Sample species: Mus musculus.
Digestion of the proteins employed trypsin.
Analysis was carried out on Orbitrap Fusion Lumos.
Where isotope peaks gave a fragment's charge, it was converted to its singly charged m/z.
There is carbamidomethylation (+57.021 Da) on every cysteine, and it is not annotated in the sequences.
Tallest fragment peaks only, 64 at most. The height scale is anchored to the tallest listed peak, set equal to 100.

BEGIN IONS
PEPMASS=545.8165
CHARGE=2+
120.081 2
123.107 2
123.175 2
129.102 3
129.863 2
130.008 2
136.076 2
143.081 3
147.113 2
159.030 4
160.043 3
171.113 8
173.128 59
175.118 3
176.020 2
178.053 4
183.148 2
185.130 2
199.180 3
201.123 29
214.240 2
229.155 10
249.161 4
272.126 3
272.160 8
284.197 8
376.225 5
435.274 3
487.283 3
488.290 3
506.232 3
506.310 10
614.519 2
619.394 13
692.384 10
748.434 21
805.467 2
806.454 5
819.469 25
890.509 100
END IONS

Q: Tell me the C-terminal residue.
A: It is arginine (R).

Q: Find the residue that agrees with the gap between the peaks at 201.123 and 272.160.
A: Subtraction gives 71.037, which matches the residue mass of alanine (A) (71.037).

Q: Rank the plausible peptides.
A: TVAAELAIFR
Reliability: firm
Not ruled out: none

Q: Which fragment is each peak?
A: 120.081 Imm-F, 143.081 internal-AA, 171.113 internal-VA, 173.128 a2, 175.118 y1, 185.130 internal-LA, 201.123 b2, 272.126 internal-AAE, 272.160 b3, 435.274 y3, 506.310 y4, 619.394 y5, 748.434 y6, 819.469 y7, 890.509 y8

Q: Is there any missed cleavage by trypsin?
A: Zero.

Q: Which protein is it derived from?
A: Activating signal cointegrator 1 complex subunit 3 (Ascc3, E9PZJ8), residues 1357 to 1366.

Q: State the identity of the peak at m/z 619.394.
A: m/z 619.394 corresponds to y5, i.e. the last 5 residues (LAIFR), charge 1+.

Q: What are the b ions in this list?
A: b2 and b3.